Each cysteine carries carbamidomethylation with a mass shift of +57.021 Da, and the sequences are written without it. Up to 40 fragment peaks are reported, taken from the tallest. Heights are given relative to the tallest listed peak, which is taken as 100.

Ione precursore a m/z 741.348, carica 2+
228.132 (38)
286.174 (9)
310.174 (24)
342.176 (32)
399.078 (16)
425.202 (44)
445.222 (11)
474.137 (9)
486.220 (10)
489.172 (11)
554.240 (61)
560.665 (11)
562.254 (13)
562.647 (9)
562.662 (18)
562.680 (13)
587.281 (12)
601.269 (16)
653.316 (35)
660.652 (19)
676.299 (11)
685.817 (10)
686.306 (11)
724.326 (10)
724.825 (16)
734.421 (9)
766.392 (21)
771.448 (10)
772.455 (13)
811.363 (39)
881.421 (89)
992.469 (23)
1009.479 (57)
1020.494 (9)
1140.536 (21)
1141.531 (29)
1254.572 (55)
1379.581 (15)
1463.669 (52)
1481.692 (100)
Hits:
* LNNMQDLVEDYK, probability 99%
Mods: none; Molecular formula: C63H100N16O23S; Share of listed intensity explained: 71%; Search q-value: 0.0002; Organism: Homo sapiens; Observed mass: 1480.681 Da; Cleavage: one end was not made by the enzyme
Peak annotations:
- y2, 310.174
- y3, 425.202
- y4, 554.240
- y5, 653.316
- y6, 766.392
- y7, 881.421
- y8, 1009.479
- y9, 1140.536
- y10, 1254.572
- b2, 228.132
- b3, 342.176
- b5, 601.269
- y8-NH3, 992.469
- y9-NH3 2+, 562.254
- y11-NH3 2+, 676.299
- b7-H2O, 811.363
- precursor, 1481.692
- int NMQD, 489.172
- y9 13C, 1141.531

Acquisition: This one is from Caulobacter vibrioides NA1000. Experimental condition: strain: NA1000; medium: PYE. Proteins were digested with trypsin. MS used: timsTOF Pro.